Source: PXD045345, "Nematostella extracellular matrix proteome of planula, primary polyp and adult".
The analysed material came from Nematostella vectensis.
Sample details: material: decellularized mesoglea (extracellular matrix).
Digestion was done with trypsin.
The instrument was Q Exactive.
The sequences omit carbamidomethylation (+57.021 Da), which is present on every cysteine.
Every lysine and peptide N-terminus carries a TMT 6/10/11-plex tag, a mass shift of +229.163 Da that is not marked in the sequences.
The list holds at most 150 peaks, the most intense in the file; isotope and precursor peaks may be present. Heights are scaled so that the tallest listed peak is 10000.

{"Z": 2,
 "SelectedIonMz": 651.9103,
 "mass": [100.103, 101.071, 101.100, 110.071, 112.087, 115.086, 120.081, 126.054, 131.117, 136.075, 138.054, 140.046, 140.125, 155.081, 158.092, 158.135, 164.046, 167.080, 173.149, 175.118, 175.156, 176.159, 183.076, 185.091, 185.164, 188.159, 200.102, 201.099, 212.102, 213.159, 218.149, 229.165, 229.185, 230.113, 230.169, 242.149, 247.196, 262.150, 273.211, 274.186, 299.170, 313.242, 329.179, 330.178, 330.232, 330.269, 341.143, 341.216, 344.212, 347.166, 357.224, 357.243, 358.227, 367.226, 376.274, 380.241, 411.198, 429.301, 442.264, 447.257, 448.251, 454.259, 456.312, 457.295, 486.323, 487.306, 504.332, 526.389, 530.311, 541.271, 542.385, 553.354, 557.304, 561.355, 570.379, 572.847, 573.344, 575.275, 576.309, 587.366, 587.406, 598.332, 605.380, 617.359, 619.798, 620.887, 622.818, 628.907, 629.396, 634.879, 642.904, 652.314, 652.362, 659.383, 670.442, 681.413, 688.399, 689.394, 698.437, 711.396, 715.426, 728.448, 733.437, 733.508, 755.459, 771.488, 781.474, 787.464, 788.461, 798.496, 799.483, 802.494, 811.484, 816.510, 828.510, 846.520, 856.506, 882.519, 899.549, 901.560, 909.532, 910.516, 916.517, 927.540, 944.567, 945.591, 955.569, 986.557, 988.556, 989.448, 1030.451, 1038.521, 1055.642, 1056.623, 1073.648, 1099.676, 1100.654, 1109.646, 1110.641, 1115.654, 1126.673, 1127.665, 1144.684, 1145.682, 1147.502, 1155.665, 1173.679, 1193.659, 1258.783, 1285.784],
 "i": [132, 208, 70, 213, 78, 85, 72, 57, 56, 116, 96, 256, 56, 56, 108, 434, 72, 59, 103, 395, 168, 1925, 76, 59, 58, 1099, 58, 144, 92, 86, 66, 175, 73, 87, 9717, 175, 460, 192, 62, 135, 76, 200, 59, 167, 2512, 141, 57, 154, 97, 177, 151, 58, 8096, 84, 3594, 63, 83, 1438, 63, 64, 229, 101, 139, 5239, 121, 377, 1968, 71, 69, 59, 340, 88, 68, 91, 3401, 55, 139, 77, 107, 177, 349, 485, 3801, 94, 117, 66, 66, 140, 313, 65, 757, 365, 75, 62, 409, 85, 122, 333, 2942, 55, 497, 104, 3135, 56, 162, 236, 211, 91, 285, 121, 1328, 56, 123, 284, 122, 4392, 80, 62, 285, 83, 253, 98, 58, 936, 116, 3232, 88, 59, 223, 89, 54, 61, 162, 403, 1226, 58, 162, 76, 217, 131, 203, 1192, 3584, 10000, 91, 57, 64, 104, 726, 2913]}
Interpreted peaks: 230.169 -> cleaved tag, 358.227 -> b1, 457.295 -> b2, 846.520 -> y5, 605.380 -> y3, 376.274 -> y1, 570.379 -> b3, 945.591 -> y6, 733.437 -> y4, 698.437 -> b4, 330.232 -> a1, 504.332 -> y2, 429.301 -> a2, 799.483 -> b5, 927.540 -> b6, 642.904 -> p-H2O++, 715.426 -> y4-H2O, 670.442 -> a4, 487.306 -> y2-NH3, 542.385 -> a3, 899.549 -> a6, 909.532 -> b6-H2O, 771.488 -> a5, 781.474 -> b5-H2O, 101.071 -> Q immonium, 587.366 -> y3-H2O, 242.149 -> internal LQ, 341.216 -> internal VLQ, 828.510 -> y5-H2O, 486.323 -> y2-H2O, 910.516 -> b6-NH3, 212.102 -> internal QT-H2O, 553.354 -> b3-NH3, 230.113 -> internal QT, 213.159 -> internal VL, 681.413 -> b4-NH3, 367.226 -> y4++, 442.264 -> internal VLQT, 185.164 -> internal VL-CO
Top hit: QVLQTQK (prob. 99%)
Formula: C52[13C]8H105N13[15N]2O16; Calculated mass: 1301.8073 Da; Matched intensity: 63%; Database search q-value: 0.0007; Protein: Uncharacterized protein (NEMVEDRAFT_v1g91061, A7RRW9); Protein positions: 943-949